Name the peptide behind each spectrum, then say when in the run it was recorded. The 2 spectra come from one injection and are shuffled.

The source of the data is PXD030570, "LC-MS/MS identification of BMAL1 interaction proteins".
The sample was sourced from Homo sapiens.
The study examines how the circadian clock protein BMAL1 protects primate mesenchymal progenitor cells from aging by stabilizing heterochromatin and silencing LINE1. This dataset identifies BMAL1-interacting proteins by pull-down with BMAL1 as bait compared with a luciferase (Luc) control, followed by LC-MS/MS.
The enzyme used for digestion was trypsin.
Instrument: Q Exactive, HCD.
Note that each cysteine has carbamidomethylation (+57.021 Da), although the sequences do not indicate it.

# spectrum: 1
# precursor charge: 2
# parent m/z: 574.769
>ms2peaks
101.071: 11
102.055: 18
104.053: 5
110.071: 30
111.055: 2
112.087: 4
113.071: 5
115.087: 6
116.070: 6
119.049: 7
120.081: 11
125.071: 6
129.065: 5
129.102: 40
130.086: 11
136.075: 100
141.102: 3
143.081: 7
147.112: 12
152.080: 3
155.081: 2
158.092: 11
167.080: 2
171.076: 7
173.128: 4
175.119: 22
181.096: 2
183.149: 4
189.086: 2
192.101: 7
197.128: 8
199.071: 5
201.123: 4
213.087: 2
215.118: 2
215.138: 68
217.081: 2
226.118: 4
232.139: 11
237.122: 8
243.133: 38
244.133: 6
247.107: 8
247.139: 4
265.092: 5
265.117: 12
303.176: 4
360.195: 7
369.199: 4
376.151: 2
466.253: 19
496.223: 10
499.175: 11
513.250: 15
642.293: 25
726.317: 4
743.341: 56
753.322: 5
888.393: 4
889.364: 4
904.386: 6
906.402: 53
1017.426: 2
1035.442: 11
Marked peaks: 175.119: y1, 232.139: y2, 360.195: y3, 513.250: y4, 642.293: y5, 743.341: y6, 906.402: y7, 1035.442: y8, 243.133: b2, 158.092: y1-NH3, 496.223: y4-NH3, 726.317: y6-NH3, 888.393: y7-H2O, 1017.426: y8-H2O, 215.138: a2, 237.122: internal YT-CO, 247.107: internal YT-H2O, 265.117: internal YT, 101.071: Imm-Q, 102.055: Imm-E, 110.071: Imm-H, 112.087: Imm-R-NH3, 136.075: Imm-Y
Best candidate: LEYTEH[Oxidation]QGR (confidence 90%)
Eluted at 18.9 min

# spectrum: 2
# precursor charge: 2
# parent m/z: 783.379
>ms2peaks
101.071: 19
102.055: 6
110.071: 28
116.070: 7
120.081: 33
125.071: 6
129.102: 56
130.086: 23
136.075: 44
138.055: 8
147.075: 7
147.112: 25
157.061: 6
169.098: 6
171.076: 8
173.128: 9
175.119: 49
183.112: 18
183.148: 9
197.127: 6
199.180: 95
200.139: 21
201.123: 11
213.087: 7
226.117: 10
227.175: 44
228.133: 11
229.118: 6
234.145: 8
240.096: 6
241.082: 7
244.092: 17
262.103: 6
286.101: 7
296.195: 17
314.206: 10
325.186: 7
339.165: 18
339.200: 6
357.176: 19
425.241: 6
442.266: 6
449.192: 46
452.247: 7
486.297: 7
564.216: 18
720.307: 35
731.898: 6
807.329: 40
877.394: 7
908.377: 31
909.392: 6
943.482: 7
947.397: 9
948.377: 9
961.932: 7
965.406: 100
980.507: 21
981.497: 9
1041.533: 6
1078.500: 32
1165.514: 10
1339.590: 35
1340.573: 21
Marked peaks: 175.119: y1, 449.192: y3, 564.216: y4, 720.307: y6, 807.329: y7, 908.377: y8, 965.406: y9, 1078.500: y10, 1165.514: y11, 1339.590: y13, 227.175: b2, 314.206: b3, 947.397: y9-H2O, 948.377: y9-NH3, 296.195: b3-H2O, 199.180: a2, 173.128: internal LS-CO, 183.112: internal LS-H2O, 201.123: internal LS, 244.092: internal SSS-H2O, 262.103: internal SSS
Best candidate: LLSSSLGTSGVDCNR (confidence 99%)
Eluted at 35.6 min